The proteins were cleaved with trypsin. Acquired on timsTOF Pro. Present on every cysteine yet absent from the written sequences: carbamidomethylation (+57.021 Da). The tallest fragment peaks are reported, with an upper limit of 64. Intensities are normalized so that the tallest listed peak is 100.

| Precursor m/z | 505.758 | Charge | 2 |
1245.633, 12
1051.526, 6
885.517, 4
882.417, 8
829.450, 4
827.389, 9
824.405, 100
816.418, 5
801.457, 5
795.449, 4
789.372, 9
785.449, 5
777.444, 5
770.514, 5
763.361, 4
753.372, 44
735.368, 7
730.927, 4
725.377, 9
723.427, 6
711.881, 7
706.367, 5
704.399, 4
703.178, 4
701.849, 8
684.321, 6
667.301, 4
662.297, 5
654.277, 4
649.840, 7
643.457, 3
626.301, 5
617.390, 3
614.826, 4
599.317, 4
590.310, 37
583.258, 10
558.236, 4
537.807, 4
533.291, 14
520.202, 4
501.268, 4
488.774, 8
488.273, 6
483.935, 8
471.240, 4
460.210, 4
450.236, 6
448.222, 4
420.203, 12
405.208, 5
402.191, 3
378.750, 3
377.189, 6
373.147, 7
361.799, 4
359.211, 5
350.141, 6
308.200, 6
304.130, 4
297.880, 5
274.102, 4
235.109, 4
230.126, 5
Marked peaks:
420.20: y4
533.29: y5 +I
590.31: y6 +G
753.37: y7 +Y
377.19: y7++
824.41: y8 +A
402.19: y4-H2O
735.37: y7-H2O
460.21: b5-H2O
789.37: b8-H2O
274.10: int. ESG
405.21: int. AYGI
Leading candidate: SVAYGIESGK
Reliability: firm, 99%
Molecular formula: C44H71N11O16
Stretches of unproven order: S1-V2, E7-K10